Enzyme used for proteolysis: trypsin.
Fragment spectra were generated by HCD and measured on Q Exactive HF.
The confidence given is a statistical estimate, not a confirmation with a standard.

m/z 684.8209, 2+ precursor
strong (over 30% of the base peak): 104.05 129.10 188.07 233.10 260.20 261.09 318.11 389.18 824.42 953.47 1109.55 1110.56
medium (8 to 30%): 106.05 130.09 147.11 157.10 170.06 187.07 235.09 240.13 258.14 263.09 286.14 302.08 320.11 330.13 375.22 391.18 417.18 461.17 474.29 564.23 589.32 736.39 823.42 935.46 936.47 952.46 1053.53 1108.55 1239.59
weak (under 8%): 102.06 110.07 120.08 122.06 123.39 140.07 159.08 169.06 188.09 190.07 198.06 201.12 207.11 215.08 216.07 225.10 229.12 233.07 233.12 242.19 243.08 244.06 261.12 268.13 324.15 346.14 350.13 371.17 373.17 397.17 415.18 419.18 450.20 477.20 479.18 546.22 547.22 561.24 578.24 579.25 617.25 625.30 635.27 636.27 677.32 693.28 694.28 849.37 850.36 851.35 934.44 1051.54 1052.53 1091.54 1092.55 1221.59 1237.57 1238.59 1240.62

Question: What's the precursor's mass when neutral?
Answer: Taking the proton mass 1.00728 off the m/z and then multiplying by 2 gives 1367.627 Da.

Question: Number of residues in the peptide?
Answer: A total of 12 residues.

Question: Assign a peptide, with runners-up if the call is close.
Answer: {"MEGVESFDVDIK": 0.99}

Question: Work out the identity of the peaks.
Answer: {"102.06": "Imm-E", "104.05": "Imm-M", "120.08": "Imm-F", "129.10": "y1-H2O", "130.09": "y1-NH3", "147.11": "y1", "157.10": "int GV", "159.08": "int EG-CO", "169.06": "int EG-H2O", "187.07": "int EG", "201.12": "int VE-CO", "229.12": "int VE", "233.10": "a2", "242.19": "y2-H2O", "243.08": "b2-H2O", "260.20": "y2", "261.09": "b2", "268.13": "int EGV-H2O", "286.14": "int EGV", "318.11": "b3", "330.13": "int DVD", "350.13": "int SFD", "375.22": "y3", "389.18": "a4", "417.18": "b4", "474.29": "y4", "477.20": "int FDVD", "546.22": "b5", "589.32": "y5", "736.39": "y6", "823.42": "y7", "934.44": "y8-H2O", "952.46": "y8", "1051.54": "y9", "1108.55": "y10"}

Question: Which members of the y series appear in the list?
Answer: y1, y2, y3, y4, y5, y6, y7, y8, y9 and y10.

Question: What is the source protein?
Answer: Copper transport protein ATX1 (ATX1, Q94BT9), residues 27 to 38 (shared; other genes: 2).

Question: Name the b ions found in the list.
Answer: b2, b3, b4 and b5.

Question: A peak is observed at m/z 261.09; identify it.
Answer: m/z 261.09 is assigned as b2, that is, the first 2 residues (ME), charge 1+.